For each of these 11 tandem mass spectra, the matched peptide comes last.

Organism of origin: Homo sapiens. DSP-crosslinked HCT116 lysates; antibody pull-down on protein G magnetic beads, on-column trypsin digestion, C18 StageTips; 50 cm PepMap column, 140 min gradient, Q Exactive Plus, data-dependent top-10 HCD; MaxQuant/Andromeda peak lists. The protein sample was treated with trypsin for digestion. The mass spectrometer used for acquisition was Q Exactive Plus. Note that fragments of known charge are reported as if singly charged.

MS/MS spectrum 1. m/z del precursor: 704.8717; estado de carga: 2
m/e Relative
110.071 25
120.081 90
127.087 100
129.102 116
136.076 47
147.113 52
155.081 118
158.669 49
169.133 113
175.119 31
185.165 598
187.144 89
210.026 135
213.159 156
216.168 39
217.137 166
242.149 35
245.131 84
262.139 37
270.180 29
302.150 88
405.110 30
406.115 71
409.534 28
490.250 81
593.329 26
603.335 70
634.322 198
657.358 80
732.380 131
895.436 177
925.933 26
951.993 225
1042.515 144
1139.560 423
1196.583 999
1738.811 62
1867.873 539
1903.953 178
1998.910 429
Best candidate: VIGPFYEIVEDK
Est. probability: 99%
Formula: C67H101N13O20
Organism: Homo sapiens
Interpreted peaks: 147.113 -> y1 | 262.139 -> y2 | 490.250 -> y4 | 603.335 -> y5 | 732.380 -> y6 | 895.436 -> y7 | 1042.515 -> y8 | 1139.560 -> y9 | 1196.583 -> y10 | 213.159 -> b2 | 270.180 -> b3 | 129.102 -> y1-H2O | 185.165 -> a2 | 127.087 -> GP-CO internal | 155.081 -> GP internal | 302.150 -> GPF internal | 120.081 -> F immonium | 136.076 -> Y immonium

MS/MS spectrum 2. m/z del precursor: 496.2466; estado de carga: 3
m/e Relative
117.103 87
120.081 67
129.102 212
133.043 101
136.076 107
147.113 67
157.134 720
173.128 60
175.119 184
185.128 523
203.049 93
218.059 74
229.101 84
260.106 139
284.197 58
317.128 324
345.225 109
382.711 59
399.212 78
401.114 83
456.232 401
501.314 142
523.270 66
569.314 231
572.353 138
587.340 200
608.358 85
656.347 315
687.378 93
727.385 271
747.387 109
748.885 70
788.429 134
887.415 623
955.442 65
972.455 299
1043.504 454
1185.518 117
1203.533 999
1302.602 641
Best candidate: ALVC[Carbamidomethyl]GVC[Carbamidomethyl]ASLGSHR
Est. probability: 99%
Formula: C60H103N21O19S2
Organism: Homo sapiens
Interpreted peaks: 175.119 -> y1 | 399.212 -> y3 | 456.232 -> y4 | 569.314 -> y5 | 656.347 -> y6 | 727.385 -> y7 | 887.415 -> y8 | 1043.504 -> y10 | 1203.533 -> y11 | 1302.602 -> y12 | 185.128 -> b2 | 284.197 -> b3 | 1185.518 -> y11-H2O | 157.134 -> a2 | 218.059 -> C[Carbamidomethyl]G internal | 260.106 -> VC[Carbamidomethyl] internal | 317.128 -> VC[Carbamidomethyl]G internal | 133.043 -> C(cam) immonium

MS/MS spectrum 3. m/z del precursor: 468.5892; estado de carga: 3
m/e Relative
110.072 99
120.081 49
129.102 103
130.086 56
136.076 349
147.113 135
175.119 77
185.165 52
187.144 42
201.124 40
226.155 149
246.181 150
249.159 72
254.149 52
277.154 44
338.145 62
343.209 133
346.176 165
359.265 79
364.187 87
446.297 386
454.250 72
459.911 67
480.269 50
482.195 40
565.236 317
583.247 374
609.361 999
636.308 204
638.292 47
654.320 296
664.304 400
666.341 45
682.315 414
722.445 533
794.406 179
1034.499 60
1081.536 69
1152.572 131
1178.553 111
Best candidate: AEHSGTVLYSLVK
Est. probability: 99%
Formula: C63H102N16O20
Organism: Homo sapiens
Interpreted peaks: 147.113 -> y1 | 246.181 -> y2 | 359.265 -> y3 | 446.297 -> y4 | 609.361 -> y5 | 722.445 -> y6 | 338.145 -> b3 | 482.195 -> b5 | 583.247 -> b6 | 682.315 -> b7 | 129.102 -> y1-H2O | 130.086 -> y1-NH3 | 565.236 -> b6-H2O | 664.304 -> b7-H2O | 654.320 -> a7 | 201.124 -> TV internal | 249.159 -> LY-CO internal | 277.154 -> LY internal | 346.176 -> LYS-H2O internal | 364.187 -> LYS internal | 110.072 -> H immonium | 136.076 -> Y immonium

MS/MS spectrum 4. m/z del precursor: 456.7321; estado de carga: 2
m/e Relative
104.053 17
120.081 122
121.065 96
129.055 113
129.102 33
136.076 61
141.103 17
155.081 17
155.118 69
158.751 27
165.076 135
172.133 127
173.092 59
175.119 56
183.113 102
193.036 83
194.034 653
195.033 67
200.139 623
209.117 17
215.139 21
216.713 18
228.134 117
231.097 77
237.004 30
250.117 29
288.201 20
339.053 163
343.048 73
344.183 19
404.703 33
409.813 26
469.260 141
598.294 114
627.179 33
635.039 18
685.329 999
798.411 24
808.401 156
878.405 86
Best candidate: NLSEFFR
Est. probability: 99%
Formula: C42H61N11O12
Organism: Homo sapiens
Interpreted peaks: 175.119 -> y1 | 469.260 -> y3 | 598.294 -> y4 | 685.329 -> y5 | 798.411 -> y6 | 228.134 -> b2 | 200.139 -> a2 | 120.081 -> F immonium

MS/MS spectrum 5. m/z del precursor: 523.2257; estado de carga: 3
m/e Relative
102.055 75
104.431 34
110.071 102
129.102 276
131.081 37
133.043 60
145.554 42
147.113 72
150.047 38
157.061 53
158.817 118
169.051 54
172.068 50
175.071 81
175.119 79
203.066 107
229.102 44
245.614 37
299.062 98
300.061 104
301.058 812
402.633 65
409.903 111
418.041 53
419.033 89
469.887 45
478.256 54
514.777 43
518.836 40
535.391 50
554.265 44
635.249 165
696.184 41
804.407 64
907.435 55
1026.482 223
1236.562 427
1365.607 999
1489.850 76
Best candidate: SDEEERSPC[Carbamidomethyl]TTTR
Est. probability: 90%
Formula: C59H98N20O28S
Organism: Homo sapiens
Interpreted peaks: 175.119 -> y1 | 478.256 -> y4 | 554.265 -> y9^2 | 1236.562 -> y10 | 1365.607 -> y11 | 203.066 -> b2 | 175.071 -> a2 | 102.055 -> E immonium | 133.043 -> C(cam) immonium

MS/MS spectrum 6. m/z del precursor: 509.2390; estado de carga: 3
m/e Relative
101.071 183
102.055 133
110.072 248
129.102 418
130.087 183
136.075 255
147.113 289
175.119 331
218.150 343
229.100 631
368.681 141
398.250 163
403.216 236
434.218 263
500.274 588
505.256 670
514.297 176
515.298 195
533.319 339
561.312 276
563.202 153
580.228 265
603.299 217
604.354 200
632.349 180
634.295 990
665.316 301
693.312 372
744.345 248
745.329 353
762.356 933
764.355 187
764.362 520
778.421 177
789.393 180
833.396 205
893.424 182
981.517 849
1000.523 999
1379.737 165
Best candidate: QHPGC[Carbamidomethyl]LAQEAC[Carbamidomethyl]VR
Est. probability: 99%
Formula: C61H100N22O20S2
Organism: Homo sapiens
Interpreted peaks: 175.119 -> y1 | 434.218 -> y3 | 505.256 -> y4 | 634.295 -> y5 | 762.356 -> y6 | 833.396 -> y7 | 580.228 -> b5 | 693.312 -> b6 | 764.355 -> b7 | 744.345 -> y6-H2O | 745.329 -> y6-NH3 | 563.202 -> b5-NH3 | 101.071 -> a1 | 665.316 -> a6 | 102.055 -> E immonium | 110.072 -> H immonium

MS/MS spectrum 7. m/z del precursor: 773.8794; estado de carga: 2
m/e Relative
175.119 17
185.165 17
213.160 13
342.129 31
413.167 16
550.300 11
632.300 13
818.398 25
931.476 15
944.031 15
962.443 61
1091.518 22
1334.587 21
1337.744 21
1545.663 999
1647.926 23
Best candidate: VLNEC[Carbamidomethyl]LSVQENNK
Est. probability: 90%
Formula: C63H107N19O24S
Organism: Homo sapiens
Interpreted peaks: 632.300 -> y5 | 818.398 -> y7 | 931.476 -> y8 | 1091.518 -> y9 | 1334.587 -> y11 | 213.160 -> b2 | 185.165 -> a2

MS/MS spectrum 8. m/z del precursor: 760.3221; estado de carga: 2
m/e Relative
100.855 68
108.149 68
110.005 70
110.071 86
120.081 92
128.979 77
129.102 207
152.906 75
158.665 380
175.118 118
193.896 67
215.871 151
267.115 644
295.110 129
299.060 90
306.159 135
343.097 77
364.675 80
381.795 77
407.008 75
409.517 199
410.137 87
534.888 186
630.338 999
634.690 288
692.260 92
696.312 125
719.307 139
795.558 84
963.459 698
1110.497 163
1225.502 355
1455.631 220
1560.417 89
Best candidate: M[Oxidation]FDM[Oxidation]GFEPQVMR
Est. probability: 99%
Formula: C65H98N16O20S3
Organism: Homo sapiens
Interpreted peaks: 175.118 -> y1 | 306.159 -> y2 | 630.338 -> y5 | 963.459 -> y8 | 1110.497 -> y9 | 295.110 -> b2 | 410.137 -> b3 | 267.115 -> a2 | 120.081 -> F immonium

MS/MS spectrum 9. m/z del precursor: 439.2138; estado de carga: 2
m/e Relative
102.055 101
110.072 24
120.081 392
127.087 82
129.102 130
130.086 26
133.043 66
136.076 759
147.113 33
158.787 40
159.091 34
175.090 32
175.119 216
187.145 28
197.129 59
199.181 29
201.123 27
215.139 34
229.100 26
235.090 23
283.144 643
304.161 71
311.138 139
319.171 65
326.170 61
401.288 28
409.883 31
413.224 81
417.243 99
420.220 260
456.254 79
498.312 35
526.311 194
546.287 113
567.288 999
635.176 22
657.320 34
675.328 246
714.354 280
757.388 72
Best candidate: YFFTGSR
Est. probability: 99%
Formula: C42H56N10O11
Organism: Homo sapiens
Interpreted peaks: 175.119 -> y1 | 319.171 -> y3 | 420.220 -> y4 | 567.288 -> y5 | 714.354 -> y6 | 311.138 -> b2 | 283.144 -> a2 | 120.081 -> F immonium | 136.076 -> Y immonium

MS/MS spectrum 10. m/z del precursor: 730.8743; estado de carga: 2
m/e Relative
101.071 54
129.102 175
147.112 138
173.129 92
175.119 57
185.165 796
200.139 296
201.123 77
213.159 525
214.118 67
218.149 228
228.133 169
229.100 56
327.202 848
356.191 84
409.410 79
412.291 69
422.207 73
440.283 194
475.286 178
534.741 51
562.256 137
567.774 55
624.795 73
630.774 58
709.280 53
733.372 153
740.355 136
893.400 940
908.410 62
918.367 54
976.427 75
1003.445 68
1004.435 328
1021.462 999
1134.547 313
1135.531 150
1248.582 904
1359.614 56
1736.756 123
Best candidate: LVNLQC[Carbamidomethyl]EETGVAK
Est. probability: 99%
Formula: C61H105N17O22S
Organism: Homo sapiens
Interpreted peaks: 147.112 -> y1 | 218.149 -> y2 | 475.286 -> y5 | 733.372 -> y7 | 893.400 -> y8 | 1021.462 -> y9 | 1134.547 -> y10 | 567.774 -> y10^2 | 1248.582 -> y11 | 624.795 -> y11^2 | 213.159 -> b2 | 327.202 -> b3 | 440.283 -> b4 | 129.102 -> y1-H2O | 200.139 -> y2-H2O | 201.123 -> y2-NH3 | 1003.445 -> y9-H2O | 1004.435 -> y9-NH3 | 185.165 -> a2 | 412.291 -> a4 | 214.118 -> VN internal | 228.133 -> NL internal | 356.191 -> NLQ internal | 101.071 -> Q immonium

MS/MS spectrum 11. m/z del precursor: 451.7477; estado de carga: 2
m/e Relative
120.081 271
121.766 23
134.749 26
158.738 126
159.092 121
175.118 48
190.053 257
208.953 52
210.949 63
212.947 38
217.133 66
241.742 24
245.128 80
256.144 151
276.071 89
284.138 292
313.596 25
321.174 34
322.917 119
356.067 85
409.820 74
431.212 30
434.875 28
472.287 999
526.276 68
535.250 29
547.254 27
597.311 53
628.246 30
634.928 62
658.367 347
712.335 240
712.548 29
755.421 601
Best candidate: FPWPSLR
Est. probability: 90%
Formula: C45H63N11O9
Organism: Homo sapiens
Interpreted peaks: 175.118 -> y1 | 472.287 -> y4 | 658.367 -> y5 | 755.421 -> y6 | 245.128 -> b2 | 431.212 -> b3 | 321.174 -> y5-NH3^2 | 217.133 -> a2 | 256.144 -> PW-CO internal | 284.138 -> PW internal | 120.081 -> F immonium | 159.092 -> W immonium